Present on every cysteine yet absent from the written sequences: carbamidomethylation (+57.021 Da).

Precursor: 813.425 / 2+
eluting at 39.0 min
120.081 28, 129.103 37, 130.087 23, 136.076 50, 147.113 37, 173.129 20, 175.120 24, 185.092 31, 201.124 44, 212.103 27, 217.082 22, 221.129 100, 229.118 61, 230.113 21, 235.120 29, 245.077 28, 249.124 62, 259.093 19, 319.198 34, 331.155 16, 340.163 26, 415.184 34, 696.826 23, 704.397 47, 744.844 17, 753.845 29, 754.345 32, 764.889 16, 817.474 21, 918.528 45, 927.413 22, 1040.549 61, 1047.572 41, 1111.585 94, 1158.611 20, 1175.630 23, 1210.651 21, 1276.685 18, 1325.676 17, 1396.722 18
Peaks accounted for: a2 (221.13) | b2 (249.12) | y7 (704.40) | y9 (918.53) | y2-NH3 (201.12) | y10 (1047.57) | y1 (147.11) | y1-H2O (129.10) | y3 (319.20) | imm. F (120.08) | TQ-H2O internal (212.10) | y11 (1175.63) | y1-NH3 (130.09) | TQ internal (230.11) | y8 (817.47) | y11-NH3 (1158.61) | y12 (1276.69)
Rank 1: TFTTQETITNAVTAK (0.99)
Modified residues: none | Calculated mass: 1624.8308 Da | Backbone bonds with an ion: 9 of 14 | Precursor neutral mass: 1624.835 Da

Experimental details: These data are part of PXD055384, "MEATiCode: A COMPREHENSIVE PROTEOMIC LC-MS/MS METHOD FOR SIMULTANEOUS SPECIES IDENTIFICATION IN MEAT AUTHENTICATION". Oven-cooked meat, solvent rinses, ammonium bicarbonate extraction, SDC in-solution trypsin digestion with DTT/IAA, ZipTip C18 desalting; nano-UHPLC C18 35-min gradient, Q Exactive Plus positive mode Top10 DDA. The enzyme used for digestion was trypsin. Fragmentation was carried out by HCD.